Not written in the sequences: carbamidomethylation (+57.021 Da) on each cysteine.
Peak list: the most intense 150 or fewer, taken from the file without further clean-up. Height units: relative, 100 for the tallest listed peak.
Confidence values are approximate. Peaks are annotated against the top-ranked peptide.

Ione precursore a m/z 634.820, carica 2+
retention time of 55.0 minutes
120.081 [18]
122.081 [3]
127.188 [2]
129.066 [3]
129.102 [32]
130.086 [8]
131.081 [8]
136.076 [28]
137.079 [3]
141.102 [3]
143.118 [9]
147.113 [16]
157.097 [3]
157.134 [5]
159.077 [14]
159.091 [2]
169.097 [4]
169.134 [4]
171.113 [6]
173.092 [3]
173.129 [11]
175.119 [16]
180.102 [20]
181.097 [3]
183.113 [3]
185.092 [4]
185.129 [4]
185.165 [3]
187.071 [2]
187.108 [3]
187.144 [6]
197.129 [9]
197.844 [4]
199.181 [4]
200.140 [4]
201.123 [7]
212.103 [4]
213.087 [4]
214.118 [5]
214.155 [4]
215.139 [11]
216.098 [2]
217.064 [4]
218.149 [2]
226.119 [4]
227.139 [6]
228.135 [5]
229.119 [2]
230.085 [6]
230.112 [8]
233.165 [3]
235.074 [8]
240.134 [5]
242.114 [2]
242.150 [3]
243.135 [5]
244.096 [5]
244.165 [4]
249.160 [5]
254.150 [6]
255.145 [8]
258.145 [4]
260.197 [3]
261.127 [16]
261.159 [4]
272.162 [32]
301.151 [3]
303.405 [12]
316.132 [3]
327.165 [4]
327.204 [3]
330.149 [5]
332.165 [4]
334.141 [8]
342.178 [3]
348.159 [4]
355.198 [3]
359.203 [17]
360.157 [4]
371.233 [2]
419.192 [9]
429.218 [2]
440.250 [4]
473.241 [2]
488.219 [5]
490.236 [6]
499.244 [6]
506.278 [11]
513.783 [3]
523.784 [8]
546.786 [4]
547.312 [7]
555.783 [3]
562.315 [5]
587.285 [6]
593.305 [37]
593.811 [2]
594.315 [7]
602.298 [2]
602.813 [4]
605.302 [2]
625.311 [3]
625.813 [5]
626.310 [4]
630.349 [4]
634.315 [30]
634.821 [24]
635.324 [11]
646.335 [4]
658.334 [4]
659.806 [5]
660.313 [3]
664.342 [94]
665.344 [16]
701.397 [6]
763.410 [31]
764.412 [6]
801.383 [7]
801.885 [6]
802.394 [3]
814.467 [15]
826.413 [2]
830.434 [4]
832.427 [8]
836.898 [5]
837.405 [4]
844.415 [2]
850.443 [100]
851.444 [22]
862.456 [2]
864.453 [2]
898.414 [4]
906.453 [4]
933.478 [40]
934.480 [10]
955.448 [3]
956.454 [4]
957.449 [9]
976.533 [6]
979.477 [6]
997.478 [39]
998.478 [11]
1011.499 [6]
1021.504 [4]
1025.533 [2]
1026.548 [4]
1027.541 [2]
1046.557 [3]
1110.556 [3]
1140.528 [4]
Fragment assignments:
| m/z | ion |
|---|---|
| 175.119 | y1 |
| 359.203 | y3 |
| 506.278 | y4 |
| 593.305 | y5 |
| 664.342 | y6 |
| 763.410 | y7 |
| 850.443 | y8 |
| 499.244 | y9 2+ |
| 1110.556 | y10 |
| 555.783 | y10 2+ |
| 159.077 | b2 |
| 272.162 | b3 |
| 419.192 | b4 |
| 605.302 | b6 |
| 997.478 | b10 |
| 255.145 | y2-NH3 |
| 342.178 | y3-NH3 |
| 646.335 | y6-H2O |
| 832.427 | y8-H2O |
| 933.478 | y9-CH4SO |
| 979.477 | y9-H2O |
| 490.236 | y9-H2O 2+ |
| 1046.557 | y10-CH4SO |
| 523.784 | y10-CH4SO 2+ |
| 546.786 | y10-H2O 2+ |
| 254.150 | b3-H2O |
| 355.198 | b4-CH4SO |
| 488.219 | b5-H2O |
| 587.285 | b6-H2O |
| 658.334 | b7-H2O |
| 131.081 | a2 |
| 244.165 | a3 |
| 625.813 | precursor-H2O 2+ |
| 634.821 | precursor 2+ |
| 143.118 | internal VA-CO |
| 157.097 | internal SP-CO |
| 157.134 | internal AI-CO |
| 169.097 | internal SV-H2O |
| 171.113 | internal VA |
| 185.092 | internal SP |
| 185.129 | internal AI |
| 187.108 | internal SV |
| 217.064 | internal M(ox)S-H2O |
| 235.074 | internal M(ox)S |
| 240.134 | internal SVA-H2O |
| 258.145 | internal SVA |
| 261.127 | internal IM(ox) |
| 316.132 | internal M(ox)SV-H2O |
| 330.149 | internal IM(ox)S-H2O |
| 332.165 | internal AIM(ox) |
| 334.141 | internal M(ox)SV |
| 348.159 | internal IM(ox)S |
| 120.081 | Imm-F |
| 626.310 | precursor-H2O 2+ 13C |
| 635.324 | precursor 2+ 13C |
| 665.344 | y6 13C |
| 764.412 | y7 13C |
| 851.444 | y8 13C |
| 934.480 | y9-CH4SO 13C |
| 998.478 | b10 13C |
Possible sequences:
1. SAIM(ox)SVASFSPR (confidence 70%)
2. SALM(ox)SVASFSPR (confidence 30%)

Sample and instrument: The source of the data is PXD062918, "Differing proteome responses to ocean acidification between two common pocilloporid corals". organism=Stylophora pistillata. Experimental condition: material: whole body tissue; treatment: seawater pCO2 ~480 ppm (control); time: 62 days; medium: seawater at 28 C; method: Q Exactive HF, label-free. Peptides were generated by digestion with trypsin. Fragmentation technique: HCD.